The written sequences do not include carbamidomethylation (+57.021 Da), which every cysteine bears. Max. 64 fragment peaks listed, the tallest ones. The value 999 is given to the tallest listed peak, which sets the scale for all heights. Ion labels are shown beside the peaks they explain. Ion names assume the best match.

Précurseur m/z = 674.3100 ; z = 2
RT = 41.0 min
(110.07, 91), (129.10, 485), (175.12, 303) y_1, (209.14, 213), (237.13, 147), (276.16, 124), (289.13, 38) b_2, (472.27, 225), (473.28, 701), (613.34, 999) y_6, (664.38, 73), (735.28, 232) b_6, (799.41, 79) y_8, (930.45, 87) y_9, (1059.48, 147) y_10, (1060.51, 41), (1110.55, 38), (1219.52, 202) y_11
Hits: {"KCEMADPAAAQR": "secure"}
Elemental formula: C53H90N18O19S2 | Precursor mass error: -1.2 ppm | Share of listed intensity explained: 49% | Backbone bonds with an ion: 6 of 11 | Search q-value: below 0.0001 | Protein match: Cys-tRNA(Pro)/Cys-tRNA(Cys) deacylase (ybaK, Q88NX6) | Residues: 81-92 | Taxon: Pseudomonas putida | Neutral mass: 1346.605 Da

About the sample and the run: The biological source of the sample is Pseudomonas putida KT2440. Experimental condition: strain: PaW85 (KT2440 isogenic); material: whole cells; genotype: wild type; medium: M9 glucose + casamino acids; time: mid-log phase. Enzyme: trypsin. Analysis was carried out on LTQ Orbitrap XL.